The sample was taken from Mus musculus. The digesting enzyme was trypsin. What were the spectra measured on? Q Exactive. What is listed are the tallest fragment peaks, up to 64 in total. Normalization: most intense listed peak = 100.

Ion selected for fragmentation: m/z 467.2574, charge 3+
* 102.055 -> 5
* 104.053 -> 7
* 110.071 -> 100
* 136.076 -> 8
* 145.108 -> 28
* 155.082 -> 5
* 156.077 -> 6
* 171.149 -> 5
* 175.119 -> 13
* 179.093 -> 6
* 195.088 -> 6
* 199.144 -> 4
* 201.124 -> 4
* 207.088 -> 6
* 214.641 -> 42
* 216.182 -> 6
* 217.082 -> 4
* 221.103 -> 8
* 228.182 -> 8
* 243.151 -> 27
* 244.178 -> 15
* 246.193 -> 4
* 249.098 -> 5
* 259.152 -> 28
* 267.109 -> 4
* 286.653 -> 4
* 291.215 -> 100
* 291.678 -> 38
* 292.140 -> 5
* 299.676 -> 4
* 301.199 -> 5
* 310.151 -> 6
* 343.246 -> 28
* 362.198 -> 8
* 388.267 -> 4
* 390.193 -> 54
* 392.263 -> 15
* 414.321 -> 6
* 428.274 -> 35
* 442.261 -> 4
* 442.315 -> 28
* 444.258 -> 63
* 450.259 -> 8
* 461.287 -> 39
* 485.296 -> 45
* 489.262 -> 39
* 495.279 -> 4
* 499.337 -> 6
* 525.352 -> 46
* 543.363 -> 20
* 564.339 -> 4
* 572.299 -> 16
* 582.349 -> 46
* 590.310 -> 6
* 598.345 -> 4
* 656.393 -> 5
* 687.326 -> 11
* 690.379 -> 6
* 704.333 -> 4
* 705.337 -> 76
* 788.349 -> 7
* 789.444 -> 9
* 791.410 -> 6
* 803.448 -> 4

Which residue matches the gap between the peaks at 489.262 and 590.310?
The interval measures 101.048 and matches threonine (T), residue mass 101.048.

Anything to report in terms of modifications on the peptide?
Yes, an iTRAQ 4-plex tag on the N-terminus and an iTRAQ 4-plex tag on K10.

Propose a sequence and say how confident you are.
* [iTRAQ4plex]-NMVTDIPGHK[iTRAQ4plex] (prob. 0.99)

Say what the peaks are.
* 291.215 = y1
* 428.274 = y2
* 214.641 = y2++
* 485.296 = y3
* 243.151 = y3++
* 582.349 = y4
* 291.678 = y4++
* 259.152 = b1
* 390.193 = b2
* 489.262 = b3
* 590.310 = b4
* 705.337 = b5
* 564.339 = y4-H2O
* 572.299 = b4-H2O
* 687.326 = b5-H2O
* 362.198 = a2
* 155.082 = internal-PG
* 195.088 = internal-GH
* 201.124 = internal-VT
* 217.082 = internal-TD
* 292.140 = internal-PGH
* 104.053 = M immonium
* 110.071 = H immonium
* 145.108 = tag ion

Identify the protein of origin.
Leucine rich repeat containing 37 (Lrrc37, A2A9H6), residues 688 to 697.

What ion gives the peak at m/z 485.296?
That peak, m/z 485.296, is y3: the last 3 residues (GHK), charge 1+.